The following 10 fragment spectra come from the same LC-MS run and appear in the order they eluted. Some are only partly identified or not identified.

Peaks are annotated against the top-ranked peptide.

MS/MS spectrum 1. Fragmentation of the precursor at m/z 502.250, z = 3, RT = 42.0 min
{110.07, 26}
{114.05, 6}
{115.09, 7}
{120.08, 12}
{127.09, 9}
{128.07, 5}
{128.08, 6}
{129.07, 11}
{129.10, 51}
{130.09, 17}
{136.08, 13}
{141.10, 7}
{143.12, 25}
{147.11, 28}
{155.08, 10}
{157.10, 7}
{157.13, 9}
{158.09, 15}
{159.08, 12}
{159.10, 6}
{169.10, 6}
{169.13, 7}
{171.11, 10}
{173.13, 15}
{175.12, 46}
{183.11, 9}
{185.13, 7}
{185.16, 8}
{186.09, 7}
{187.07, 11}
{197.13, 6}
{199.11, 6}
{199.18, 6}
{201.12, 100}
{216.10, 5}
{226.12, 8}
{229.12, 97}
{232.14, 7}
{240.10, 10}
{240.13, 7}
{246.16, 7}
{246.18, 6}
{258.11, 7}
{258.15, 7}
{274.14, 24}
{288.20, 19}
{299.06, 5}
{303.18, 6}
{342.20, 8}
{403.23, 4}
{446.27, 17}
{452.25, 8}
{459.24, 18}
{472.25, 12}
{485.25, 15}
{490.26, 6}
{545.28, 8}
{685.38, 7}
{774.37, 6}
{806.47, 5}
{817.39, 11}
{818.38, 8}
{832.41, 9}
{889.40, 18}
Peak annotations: 175.12 (y1) | 158.09 (y1-NH3) | 472.25 (y4) | 155.08 (b2) | 127.09 (a2) | 226.12 (b3) | 246.16 (y2)
Rank 1: GPAGPGPGPGSGAAPEAR as its M+2 isotope
Confidence: 0.85
Chemical formula: C63H99N21O22

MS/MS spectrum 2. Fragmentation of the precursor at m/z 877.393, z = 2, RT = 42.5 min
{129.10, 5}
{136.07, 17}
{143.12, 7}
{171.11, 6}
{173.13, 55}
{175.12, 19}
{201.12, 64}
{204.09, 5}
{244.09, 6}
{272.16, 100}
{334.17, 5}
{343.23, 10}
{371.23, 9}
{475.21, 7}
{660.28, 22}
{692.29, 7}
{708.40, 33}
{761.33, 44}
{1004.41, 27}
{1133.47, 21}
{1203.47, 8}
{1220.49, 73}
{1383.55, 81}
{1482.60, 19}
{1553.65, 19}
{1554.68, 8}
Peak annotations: 272.16 (b3) | 1383.55 (y11) | 1220.49 (y10) | 201.12 (b2) | 173.13 (a2) | 761.33 (y6) | 1004.41 (y8) | 660.28 (y5) | 1133.47 (y9) | 175.12 (y1) | 1553.65 (y13) | 136.07 (imm Y) | 343.23 (a4) | 371.23 (b4) | 1203.47 (y10-NH3) | 475.21 (y3) | 692.29 (y11(2+)) | 143.12 (int(VA-CO)) | 171.11 (int(VA)) | 244.09 (int(QD)) | 334.17 (int(AVY))
Rank 1: TVAVYSEQDTGQM(+31.99)HR
Confidence: 0.85
Chemical formula: C71H112N22O28S

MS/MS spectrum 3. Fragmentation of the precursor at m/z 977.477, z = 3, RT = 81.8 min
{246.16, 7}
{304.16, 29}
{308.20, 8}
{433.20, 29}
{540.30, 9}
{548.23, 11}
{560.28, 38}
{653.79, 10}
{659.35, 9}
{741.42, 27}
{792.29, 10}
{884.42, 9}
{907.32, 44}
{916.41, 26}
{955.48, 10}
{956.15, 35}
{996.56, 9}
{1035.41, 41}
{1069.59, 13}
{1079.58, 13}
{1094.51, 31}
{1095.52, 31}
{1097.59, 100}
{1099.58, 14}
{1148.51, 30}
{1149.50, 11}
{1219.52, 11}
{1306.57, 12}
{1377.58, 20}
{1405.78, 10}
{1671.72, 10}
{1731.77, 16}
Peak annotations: 1097.59 (b11) | 907.32 (y7) | 1035.41 (y8) | 1094.51 (y20(2+)) | 1148.51 (y9) | 304.16 (y2) | 433.20 (y3) | 741.42 (b7) | 916.41 (y16(2+)) | 1079.58 (b11-H2O) | 1069.59 (a11) | 1306.57 (y11) | 548.23 (y4) | 1219.52 (y10) | 955.48 (precursor-CH4SO(3+)) | 792.29 (y6) | 653.79 (y11(2+)) | 996.56 (b10) | 884.42 (y16-CH4SO(2+)) | 540.30 (b11-H2O(2+)) | 308.20 (int(PPI))
Rank 1: AVSEVVRPASTPPIM(+15.99)ASAIKDEDDEER as its M+2 isotope
Confidence: 0.80

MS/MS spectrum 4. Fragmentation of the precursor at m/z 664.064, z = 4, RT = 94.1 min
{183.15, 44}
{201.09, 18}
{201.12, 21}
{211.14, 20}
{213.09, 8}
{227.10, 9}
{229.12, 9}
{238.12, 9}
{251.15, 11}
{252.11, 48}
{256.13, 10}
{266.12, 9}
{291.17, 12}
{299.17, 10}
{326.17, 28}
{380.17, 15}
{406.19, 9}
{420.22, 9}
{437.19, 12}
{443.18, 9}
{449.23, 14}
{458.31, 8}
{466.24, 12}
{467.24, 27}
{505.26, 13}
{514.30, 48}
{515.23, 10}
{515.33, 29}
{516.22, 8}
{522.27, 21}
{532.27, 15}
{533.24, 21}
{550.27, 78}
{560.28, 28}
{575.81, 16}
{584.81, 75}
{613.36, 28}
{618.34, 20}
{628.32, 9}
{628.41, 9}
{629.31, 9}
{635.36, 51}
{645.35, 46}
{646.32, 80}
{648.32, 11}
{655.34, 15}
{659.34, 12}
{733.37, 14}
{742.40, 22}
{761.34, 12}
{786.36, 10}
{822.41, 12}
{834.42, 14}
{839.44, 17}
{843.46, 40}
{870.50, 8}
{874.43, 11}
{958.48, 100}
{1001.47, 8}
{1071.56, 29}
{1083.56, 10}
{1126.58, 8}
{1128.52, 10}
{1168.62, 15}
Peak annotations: none
Rank 1: no peptide assigned

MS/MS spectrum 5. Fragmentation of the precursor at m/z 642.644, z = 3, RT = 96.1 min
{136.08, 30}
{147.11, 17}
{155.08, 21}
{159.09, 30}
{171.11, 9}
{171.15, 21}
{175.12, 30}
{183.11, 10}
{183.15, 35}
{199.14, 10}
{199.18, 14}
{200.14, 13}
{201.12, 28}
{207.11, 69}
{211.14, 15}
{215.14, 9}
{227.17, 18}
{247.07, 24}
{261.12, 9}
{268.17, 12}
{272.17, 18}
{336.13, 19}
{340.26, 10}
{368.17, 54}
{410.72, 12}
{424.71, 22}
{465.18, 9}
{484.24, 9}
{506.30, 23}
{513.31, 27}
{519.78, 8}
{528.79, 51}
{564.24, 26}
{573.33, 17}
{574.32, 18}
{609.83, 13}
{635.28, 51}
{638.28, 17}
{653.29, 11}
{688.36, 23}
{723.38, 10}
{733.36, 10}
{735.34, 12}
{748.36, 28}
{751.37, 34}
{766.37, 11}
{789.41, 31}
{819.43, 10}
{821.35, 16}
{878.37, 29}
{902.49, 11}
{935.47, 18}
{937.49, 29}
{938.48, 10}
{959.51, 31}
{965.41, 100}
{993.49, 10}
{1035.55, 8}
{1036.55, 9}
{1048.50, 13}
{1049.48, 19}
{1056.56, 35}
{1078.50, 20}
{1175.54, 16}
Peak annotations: none
Rank 1: unknown

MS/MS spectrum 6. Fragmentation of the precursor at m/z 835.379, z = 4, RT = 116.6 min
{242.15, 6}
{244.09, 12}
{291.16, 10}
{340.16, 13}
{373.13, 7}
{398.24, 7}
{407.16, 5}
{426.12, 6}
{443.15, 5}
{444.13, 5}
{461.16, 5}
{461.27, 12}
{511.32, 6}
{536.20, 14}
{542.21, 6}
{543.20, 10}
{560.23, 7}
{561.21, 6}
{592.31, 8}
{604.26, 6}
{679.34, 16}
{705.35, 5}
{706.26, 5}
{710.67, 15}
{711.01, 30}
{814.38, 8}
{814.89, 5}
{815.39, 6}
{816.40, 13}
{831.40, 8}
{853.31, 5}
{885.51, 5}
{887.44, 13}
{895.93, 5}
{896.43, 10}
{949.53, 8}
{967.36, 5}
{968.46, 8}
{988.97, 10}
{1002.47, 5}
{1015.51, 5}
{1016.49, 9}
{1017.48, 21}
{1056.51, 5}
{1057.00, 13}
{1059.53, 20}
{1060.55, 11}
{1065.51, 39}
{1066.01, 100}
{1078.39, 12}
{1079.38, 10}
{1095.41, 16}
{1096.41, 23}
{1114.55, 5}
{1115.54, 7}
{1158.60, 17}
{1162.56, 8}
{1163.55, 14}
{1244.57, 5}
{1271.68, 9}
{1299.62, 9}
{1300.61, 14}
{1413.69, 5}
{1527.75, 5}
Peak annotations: 1066.01 (y20(2+)) | 711.01 (y20(3+)) | 1017.48 (y19(2+)) | 1095.41 (b10) | 679.34 (y7) | 1300.61 (y12) | 1163.55 (y11) | 536.20 (int(YENE)) | 816.40 (y8) | 887.44 (y9) | 1057.00 (y20-H2O(2+)) | 340.16 (int(PGGQ)) | 244.09 (int(EN)) | 461.27 (y5) | 1078.39 (b10-NH3) | 896.43 (y16(2+)) | 291.16 (y3) | 988.97 (y18(2+)) | 543.20 (b6-NH3) | 1299.62 (y24-H2O(2+)) | 1016.49 (y10) | 592.31 (y6) | 373.13 (int(ENE)) | 560.23 (b6) | 815.39 (y15(2+) isotope) | 542.21 (b6-H2O) | 443.15 (b5-H2O) | 444.13 (b5-NH3) | 706.26 (b7-NH3) | 461.16 (b5) | 407.16 (int(YEN)) | 814.89 (y15(2+)) | 1413.69 (y13) | 1527.75 (y14)
Rank 1: SGNSDVYENEIPGGQYTNLHFQ(+0.98)AHSMGLGSK
Confidence: 0.75
Alternatives: SGNSDVYENEIPGGQYTN(+0.98)LHFQAHSMGLGSK, probability 0.20
The fragments leave the site open.

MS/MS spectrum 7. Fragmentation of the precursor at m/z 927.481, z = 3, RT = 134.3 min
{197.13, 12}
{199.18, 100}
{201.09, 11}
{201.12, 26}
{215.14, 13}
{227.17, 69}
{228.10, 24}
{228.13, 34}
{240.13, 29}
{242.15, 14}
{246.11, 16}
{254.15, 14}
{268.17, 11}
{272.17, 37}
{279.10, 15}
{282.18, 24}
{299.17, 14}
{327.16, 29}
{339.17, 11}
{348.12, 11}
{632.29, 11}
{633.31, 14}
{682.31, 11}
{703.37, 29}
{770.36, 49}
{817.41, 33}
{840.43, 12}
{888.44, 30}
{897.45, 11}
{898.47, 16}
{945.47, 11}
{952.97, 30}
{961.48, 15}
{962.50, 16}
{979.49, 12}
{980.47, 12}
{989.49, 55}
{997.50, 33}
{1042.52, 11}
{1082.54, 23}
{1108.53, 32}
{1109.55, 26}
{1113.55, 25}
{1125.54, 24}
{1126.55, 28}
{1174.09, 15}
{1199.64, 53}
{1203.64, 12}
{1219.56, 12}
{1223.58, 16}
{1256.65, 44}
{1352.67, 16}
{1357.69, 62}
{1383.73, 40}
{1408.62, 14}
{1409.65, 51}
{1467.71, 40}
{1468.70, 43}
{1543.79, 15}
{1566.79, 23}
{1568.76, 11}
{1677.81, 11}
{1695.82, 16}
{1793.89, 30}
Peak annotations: 199.18 (a2) | 227.17 (b2) | 770.36 (y6) | 1468.70 (y12 isotope) | 1467.71 (y12) | 997.50 (y8) | 1108.53 (y9-NH3) | 1793.89 (y15) | 888.44 (y15-H2O(2+)) | 952.97 (y16-NH3(2+)) | 1126.55 (y9 isotope) | 228.10 (int(TGS-H2O)) | 1125.54 (y9) | 1566.79 (y13) | 246.11 (int(TGS)) | 1352.67 (y11) | 961.48 (y16(2+)) | 299.17 (int(AVQ)) | 633.31 (y5) | 840.43 (b9-H2O) | 980.47 (y8-NH3) | 979.49 (y8-H2O) | 1677.81 (y14-NH3) | 897.45 (y15(2+))
Rank 1: LLTGSSEAVQVQVDNLQNLHDELEK as its M+1 isotope
Confidence: 0.90
Chemical formula: C118H195N33O44

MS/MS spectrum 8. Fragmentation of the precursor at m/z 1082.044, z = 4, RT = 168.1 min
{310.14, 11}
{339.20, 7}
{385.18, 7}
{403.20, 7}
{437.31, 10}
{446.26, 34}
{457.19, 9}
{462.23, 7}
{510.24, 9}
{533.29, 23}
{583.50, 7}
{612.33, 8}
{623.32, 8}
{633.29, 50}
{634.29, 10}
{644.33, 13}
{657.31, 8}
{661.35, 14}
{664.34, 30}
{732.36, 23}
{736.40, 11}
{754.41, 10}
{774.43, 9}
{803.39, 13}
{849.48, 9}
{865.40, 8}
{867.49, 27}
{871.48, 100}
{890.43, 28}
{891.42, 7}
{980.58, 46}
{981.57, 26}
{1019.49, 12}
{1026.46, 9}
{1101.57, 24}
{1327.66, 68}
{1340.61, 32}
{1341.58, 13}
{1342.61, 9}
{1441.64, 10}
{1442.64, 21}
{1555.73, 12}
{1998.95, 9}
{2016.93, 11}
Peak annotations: 871.48 (y8) | 1327.66 (y12) | 980.58 (b9) | 446.26 (y4) | 664.34 (y12(2+)) | 867.49 (b8) | 1101.57 (y10) | 533.29 (y5) | 661.35 (y6) | 644.33 (y6-NH3) | 736.40 (b7-H2O) | 754.41 (b7) | 437.31 (int(PLIL)) | 457.19 (int(PETE)) | 510.24 (b5-H2O) | 774.43 (y7) | 849.48 (b8-H2O) | 623.32 (b6-H2O) | 339.20 (int(LPQ))
Rank 1: EGPFPLILLPQFGGYWIEGTN(+0.98)HEISSLPETEPLQSPTTK as its M+1 isotope
Confidence: 0.55
Alternatives: EGPFPLILLPQFGGYWIEGTNHEISSLPETEPLQSPTTK as its M+2 isotope, probability 0.20; EGPFPLILLPQ(+0.98)FGGYWIEGTNHEISSLPETEPLQSPTTK as its M+1 isotope, probability 0.15
The extra dalton could be deamidation or an isotope peak.

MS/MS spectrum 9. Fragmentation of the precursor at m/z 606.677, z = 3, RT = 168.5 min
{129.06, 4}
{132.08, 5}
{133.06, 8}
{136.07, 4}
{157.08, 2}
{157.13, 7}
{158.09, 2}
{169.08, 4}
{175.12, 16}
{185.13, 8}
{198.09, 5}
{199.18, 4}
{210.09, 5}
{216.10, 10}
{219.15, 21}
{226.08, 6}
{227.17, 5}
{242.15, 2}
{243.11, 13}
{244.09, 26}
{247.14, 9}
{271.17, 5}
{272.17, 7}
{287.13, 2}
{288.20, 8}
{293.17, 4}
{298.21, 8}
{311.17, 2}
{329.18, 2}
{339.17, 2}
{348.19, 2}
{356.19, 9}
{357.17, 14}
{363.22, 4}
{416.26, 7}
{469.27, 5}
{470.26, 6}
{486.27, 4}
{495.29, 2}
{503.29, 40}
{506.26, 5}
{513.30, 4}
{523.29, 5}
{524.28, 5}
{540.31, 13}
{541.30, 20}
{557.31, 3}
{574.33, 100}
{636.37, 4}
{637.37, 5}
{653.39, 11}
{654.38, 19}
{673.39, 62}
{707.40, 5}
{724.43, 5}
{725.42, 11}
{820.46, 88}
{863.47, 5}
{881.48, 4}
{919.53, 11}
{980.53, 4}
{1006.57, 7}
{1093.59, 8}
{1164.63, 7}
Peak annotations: 574.33 (y5) | 820.46 (y7) | 673.39 (y6) | 503.29 (y4) | 244.09 (b2) | 219.15 (int(VF-CO)) | 541.30 (b5) | 654.38 (b6) | 175.12 (y1) | 357.17 (b3) | 725.42 (b7) | 919.53 (y8) | 216.10 (a2) | 247.14 (int(VF)) | 185.13 (int(LA)) | 298.21 (int(LLA)) | 1093.59 (y10) | 288.20 (y2) | 1164.63 (y11) | 416.26 (y3) | 157.13 (int(LA-CO)) | 1006.57 (y9) | 470.26 (b4) | 226.08 (b2-H2O) | 227.17 (int(LL)) | 523.29 (b5-H2O) | 707.40 (b7-H2O) | 271.17 (y2-NH3) | 199.18 (int(LL-CO)) | 486.27 (y4-NH3) | 980.53 (b10-H2O) | 636.37 (b6-H2O) | 513.30 (a5) | 339.17 (b3-H2O) | 158.09 (y1-NH3) | 329.18 (a3) | 287.13 (int(ASQ)) | 242.15 (int(QL))
Rank 1: N(+0.98)QLLAIASSVFVASQLR
Confidence: 0.90
Chemical formula: C81H136N22O25

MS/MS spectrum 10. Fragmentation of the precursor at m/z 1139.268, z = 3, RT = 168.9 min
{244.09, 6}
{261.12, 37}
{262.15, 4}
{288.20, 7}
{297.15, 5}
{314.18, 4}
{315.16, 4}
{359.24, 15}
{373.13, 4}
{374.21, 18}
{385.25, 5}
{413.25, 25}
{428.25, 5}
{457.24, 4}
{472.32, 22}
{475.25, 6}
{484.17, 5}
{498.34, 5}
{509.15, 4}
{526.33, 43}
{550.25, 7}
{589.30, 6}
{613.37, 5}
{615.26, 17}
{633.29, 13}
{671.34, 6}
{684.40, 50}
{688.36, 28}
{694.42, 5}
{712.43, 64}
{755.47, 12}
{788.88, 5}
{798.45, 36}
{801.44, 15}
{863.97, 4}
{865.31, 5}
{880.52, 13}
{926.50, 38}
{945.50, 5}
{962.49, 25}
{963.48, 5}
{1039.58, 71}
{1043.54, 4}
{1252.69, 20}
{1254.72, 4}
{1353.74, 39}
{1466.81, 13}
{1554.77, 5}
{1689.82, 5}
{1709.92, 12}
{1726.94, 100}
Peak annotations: 1726.94 (y15) | 1039.58 (y9) | 712.43 (b7) | 684.40 (y6) | 526.33 (b5) | 1353.74 (y12) | 926.50 (y8) | 261.12 (int(PY)) | 798.45 (y7) | 688.36 (int(PYITNV)) | 962.49 (b9) | 413.25 (b4) | 472.32 (y4) | 1252.69 (y11) | 374.21 (int(IPY)) | 359.24 (y3) | 1466.81 (y13) | 1709.92 (y15-NH3) | 288.20 (y2) | 475.25 (int(PYIT)) | 244.09 (int(EN)) | 385.25 (a4) | 1689.82 (b15) | 613.37 (b6) | 694.42 (b7-H2O) | 498.34 (a5) | 788.88 (b14(2+)) | 428.25 (int(QVLS)) | 297.15 (b3-NH3) | 315.16 (int(TNV)) | 863.97 (y15(2+)) | 314.18 (b3) | 373.13 (int(EEN)) | 509.15 (int(C(+47.98)VEE))
Rank 1: KGQVLSVC(+47.98)VEEENIIPYITNVLQNPDLALR
Confidence: 0.85
Chemical formula: C149H247N39O50S

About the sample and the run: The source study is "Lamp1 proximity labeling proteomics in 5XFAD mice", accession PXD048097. Sample organism: Mus musculus. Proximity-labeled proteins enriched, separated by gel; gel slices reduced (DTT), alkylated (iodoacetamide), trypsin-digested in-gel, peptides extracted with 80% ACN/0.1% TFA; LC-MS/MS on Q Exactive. Sample conditions: treatment: proximity labeling with Lamp1 bait. Proteolytic enzyme: trypsin. Run on Q Exactive, fragmented with HCD.